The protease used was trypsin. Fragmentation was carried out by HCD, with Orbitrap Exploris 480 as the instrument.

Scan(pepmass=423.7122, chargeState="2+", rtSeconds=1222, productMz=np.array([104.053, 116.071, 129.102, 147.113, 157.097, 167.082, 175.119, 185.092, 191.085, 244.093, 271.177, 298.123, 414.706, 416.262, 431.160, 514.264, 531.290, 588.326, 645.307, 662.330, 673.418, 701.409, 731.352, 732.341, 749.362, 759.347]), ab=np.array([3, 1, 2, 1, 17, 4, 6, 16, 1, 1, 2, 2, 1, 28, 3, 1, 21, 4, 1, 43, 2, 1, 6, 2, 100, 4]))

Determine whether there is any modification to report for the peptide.
None to report.

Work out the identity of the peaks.
104.05 Imm-M, 157.10 a2, 167.08 b2-H2O, 175.12 y1, 185.09 b2, 244.09 DGA internal, 271.18 y2-NH3, 298.12 b3-H2O, 414.71 prec-H2O^2+, 416.26 y4, 431.16 b4, 514.26 y5-NH3, 531.29 y5, 645.31 y6-NH3, 662.33 y6, 731.35 y7-H2O, 732.34 y7-NH3, 749.36 y7

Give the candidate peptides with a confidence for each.
PSMDGAIR
Chance of being right: 99%

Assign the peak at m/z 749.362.
Ion y7 is the peak at m/z 749.362: the last 7 residues (SMDGAIR), charge 1+.